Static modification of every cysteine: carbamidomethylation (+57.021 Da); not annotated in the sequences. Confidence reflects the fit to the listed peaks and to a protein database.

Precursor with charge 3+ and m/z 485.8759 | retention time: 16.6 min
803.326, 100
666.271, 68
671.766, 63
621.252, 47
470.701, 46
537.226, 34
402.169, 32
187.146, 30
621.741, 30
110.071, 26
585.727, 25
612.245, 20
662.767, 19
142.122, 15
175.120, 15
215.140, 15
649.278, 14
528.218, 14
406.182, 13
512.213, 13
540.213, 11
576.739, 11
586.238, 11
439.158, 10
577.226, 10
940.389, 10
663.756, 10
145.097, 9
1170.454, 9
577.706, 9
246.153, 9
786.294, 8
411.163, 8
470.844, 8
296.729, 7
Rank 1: ITADDHHEMCAR, near certain, 99%
Modifications: only the fixed ones
Molecular formula: C57H90N20O21S2
Precursor mass error: +1.9 ppm
Explained intensity: 79%
Cleavages seen: 11 of 11
Observed mass: 1454.606 Da
Cleavage: one end was not made by the enzyme
Residues whose order the peaks leave open: none
Marked peaks: 110.071 = Imm-H; 175.120 = y1; 187.146 = a2; 215.140 = b2; 246.153 = y2; 402.169 = y6²⁺; 406.182 = y3; 439.158 = ADDH internal; 470.701 = y7²⁺; 528.218 = y8²⁺; 537.226 = y4; 585.727 = y9²⁺; 612.245 = y10-H2O²⁺; 621.252 = y10²⁺; 662.767 = y11-H2O²⁺; 666.271 = y5; 671.766 = y11²⁺; 786.294 = y6-NH3; 803.326 = y6; 940.389 = y7; 1170.454 = y9

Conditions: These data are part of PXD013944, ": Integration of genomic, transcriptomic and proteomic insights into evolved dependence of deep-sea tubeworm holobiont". Sample details: organism: Paraescarpia echinospica with endosymbiont; material: trophosome; setting: deep-sea cold seep. The digest was prepared with trypsin. Instrument = LTQ Orbitrap.